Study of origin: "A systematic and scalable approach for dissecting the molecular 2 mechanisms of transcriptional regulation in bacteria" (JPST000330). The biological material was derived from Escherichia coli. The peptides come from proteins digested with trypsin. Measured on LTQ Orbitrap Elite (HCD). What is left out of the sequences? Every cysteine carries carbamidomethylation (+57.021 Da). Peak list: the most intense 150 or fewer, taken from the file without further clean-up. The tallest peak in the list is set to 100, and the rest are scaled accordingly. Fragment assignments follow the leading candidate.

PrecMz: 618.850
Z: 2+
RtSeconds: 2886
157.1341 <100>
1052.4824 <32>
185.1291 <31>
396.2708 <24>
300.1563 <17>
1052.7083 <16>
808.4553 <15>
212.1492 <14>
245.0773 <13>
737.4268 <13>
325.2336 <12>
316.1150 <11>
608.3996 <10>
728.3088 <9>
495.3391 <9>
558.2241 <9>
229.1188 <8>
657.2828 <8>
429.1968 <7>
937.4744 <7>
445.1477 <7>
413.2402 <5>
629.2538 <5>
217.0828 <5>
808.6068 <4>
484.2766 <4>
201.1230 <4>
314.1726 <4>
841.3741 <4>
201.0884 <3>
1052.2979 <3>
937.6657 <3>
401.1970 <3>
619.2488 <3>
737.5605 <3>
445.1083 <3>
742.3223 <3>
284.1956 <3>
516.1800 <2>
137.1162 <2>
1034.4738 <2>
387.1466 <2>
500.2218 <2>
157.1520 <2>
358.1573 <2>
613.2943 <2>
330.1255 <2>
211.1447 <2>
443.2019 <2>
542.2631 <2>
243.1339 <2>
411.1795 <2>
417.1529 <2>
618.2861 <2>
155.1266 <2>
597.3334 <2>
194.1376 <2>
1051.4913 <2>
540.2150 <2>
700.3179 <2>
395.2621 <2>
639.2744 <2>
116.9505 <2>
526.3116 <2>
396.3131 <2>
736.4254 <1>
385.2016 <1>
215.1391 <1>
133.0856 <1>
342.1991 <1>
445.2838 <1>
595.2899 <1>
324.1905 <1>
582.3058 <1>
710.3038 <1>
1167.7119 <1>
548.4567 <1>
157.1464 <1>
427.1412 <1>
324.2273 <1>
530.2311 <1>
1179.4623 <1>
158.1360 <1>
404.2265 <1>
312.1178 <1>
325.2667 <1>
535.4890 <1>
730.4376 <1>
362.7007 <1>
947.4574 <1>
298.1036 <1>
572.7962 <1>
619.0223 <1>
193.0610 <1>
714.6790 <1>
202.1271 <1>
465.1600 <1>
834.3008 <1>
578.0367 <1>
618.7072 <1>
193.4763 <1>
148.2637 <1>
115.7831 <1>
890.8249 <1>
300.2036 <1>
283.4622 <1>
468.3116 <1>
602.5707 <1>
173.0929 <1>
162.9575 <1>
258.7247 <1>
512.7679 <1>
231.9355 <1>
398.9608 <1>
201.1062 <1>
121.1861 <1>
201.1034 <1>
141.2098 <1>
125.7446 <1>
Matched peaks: 155.1266 = y1 +K[Label:13C(6)15N(2)], 212.1492 = y2 +G, 325.2336 = y3 +L, 396.2708 = y4 +A, 495.3391 = y5 +V, 185.1291 = b2 +AI, 300.1563 = b3 +D, 429.1968 = b4 +E, 137.1162 = y1-18, 194.1376 = y2-18, 157.1341 = a2, 173.0929 = internal EA-28, 201.0884 = internal EA, 201.1230 = internal ID-28, 215.1391 = internal EL-28, 217.0828 = internal DE-28, 229.1188 = internal ID, 243.1339 = internal EL, 245.0773 = internal DE, 284.1956 = internal LVA, 298.1036 = internal DEA-18, 312.1178 = internal EAE-18, 314.1726 = internal AEL, 316.1150 = internal DEA, 324.1905 = internal ELV-18, 330.1255 = internal EAE, 342.1991 = internal ELV, 358.1573 = internal IDE, 413.2402 = internal AELV, 158.1360 = a2+i, 202.1271 = internal ID-28+i
Ranking:
  AIDEAELVALGK[Label:13C(6)15N(2)] | 99%
Modified residues: a heavy SILAC label on K12; Elemental formula: C48[13C]6H93N11[15N]2O19; Intensity explained: 54%; Backbone bonds with an ion: 8 of 11; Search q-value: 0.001; From protein: L-seryl-tRNA(Sec) selenium transferase (selA, P0A822); Location: 238-249; Taxon: Escherichia coli